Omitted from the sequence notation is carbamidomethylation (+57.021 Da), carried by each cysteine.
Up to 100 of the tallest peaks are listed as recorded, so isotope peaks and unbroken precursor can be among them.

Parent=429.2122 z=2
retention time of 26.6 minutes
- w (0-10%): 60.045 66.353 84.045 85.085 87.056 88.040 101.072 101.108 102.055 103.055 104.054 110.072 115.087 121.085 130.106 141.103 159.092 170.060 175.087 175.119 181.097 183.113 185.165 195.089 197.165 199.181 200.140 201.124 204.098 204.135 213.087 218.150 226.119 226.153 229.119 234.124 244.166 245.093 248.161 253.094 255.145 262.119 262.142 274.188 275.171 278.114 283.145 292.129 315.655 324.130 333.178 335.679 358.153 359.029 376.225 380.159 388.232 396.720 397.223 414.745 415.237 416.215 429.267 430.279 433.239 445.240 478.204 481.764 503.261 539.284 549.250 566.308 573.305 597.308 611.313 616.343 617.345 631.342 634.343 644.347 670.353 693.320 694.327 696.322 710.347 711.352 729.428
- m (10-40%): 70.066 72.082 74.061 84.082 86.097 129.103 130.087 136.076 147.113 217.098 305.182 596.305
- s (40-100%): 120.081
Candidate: FNYQGTK
Match probability: 0.99
Formula: C39H56N10O12 | Intensity explained: 53% | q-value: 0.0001 | Taxon: Mus musculus | Neutral mass: 856.410 Da | Residues whose order the peaks leave open: none
Peak labels:
m/z 74.061: imm T
m/z 84.045: imm Q-NH3
m/z 84.082: imm K-NH3
m/z 85.085: imm K-NH3+i
m/z 87.056: imm N
m/z 101.072: imm Q
m/z 101.108: imm K
m/z 120.081: imm F
m/z 121.085: imm F+i
m/z 129.103: y1-H2O
m/z 130.087: y1-NH3
m/z 130.106: y1-H2O+i
m/z 136.076: imm Y
m/z 147.113: y1
m/z 234.124: a2
m/z 245.093: b2-NH3
m/z 248.161: y2
m/z 262.119: b2
m/z 305.182: y3
m/z 416.215: y4-NH3
m/z 433.239: y4
m/z 596.305: y5
m/z 597.308: y5+i
m/z 693.320: y6-NH3
m/z 694.327: y6-NH3+i
m/z 710.347: y6
m/z 711.352: y6+i

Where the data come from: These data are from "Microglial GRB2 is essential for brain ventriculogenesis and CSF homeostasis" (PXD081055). Organism: Mus musculus. Sample details: material: whole brain; genotype: wild type (Grb2 fl/fl control). Peptides were produced with trypsin as the protease. Acquired on Q Exactive Plus with HCD.